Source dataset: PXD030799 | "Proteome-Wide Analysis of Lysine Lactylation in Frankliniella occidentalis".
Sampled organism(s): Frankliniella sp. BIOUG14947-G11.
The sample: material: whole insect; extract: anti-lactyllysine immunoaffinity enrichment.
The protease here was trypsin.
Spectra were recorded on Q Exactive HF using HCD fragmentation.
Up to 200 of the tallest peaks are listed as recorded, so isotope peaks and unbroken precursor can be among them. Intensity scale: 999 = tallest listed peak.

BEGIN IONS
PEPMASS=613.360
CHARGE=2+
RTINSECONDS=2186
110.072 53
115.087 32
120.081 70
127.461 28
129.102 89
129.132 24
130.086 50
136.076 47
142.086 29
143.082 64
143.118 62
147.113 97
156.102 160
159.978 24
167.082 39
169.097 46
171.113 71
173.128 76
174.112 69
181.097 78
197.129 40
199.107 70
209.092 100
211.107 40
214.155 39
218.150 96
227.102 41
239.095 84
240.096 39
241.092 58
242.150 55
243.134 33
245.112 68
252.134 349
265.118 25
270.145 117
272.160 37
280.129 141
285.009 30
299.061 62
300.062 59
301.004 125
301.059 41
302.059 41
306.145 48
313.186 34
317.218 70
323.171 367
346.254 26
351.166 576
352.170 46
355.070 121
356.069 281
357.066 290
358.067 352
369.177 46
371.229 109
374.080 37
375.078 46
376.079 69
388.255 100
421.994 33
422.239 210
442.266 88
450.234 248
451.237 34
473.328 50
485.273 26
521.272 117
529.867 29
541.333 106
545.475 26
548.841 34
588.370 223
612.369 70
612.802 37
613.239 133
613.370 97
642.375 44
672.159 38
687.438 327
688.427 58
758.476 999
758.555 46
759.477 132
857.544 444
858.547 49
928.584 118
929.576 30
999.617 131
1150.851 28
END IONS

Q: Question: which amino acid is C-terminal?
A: Lysine, symbol K.

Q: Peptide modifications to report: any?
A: Modified: yes (lactylation on K8).

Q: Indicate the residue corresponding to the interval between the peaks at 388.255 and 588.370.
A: Observed difference: 200.115. Matching residue: lysine (K) with lactylation. Residue mass: 200.116.

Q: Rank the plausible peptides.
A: EPAAVAVK[Lactyl]AVAK
Confidence: probable

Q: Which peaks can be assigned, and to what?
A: int. AA-CO 115.087; y1-H2O 129.102; y1-NH3 130.086; int. AA 143.082; int. AV-CO 143.118; y1 147.113; int. PA 169.097; int. AV 171.113; a2 199.107; b2-H2O 209.092; y2 218.150; b2 227.102; int. AAV 242.150; a3 270.145; int. K[Lactyl]A 272.160; b3-H2O 280.129; int. AAVA 313.186; y3 317.218; b4-H2O 351.166; b4-H2O isotope 352.170; b4 369.177; y4-NH3 371.229; y4 388.255; int. AVK[Lactyl]A 442.266; b5-H2O 450.234; b5-H2O isotope 451.237; b6-H2O 521.272; y11++ 548.841; y5 588.370; y6 687.438; y7 758.476; y7 isotope 759.477; y8 857.544; y8 isotope 858.547; y9 928.584; y10 999.617

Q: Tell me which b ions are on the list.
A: b2 and b4.

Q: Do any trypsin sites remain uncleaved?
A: No missed sites.

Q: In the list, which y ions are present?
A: y1, y2, y3, y4, y5, y6, y7, y8, y9, y10 and y11.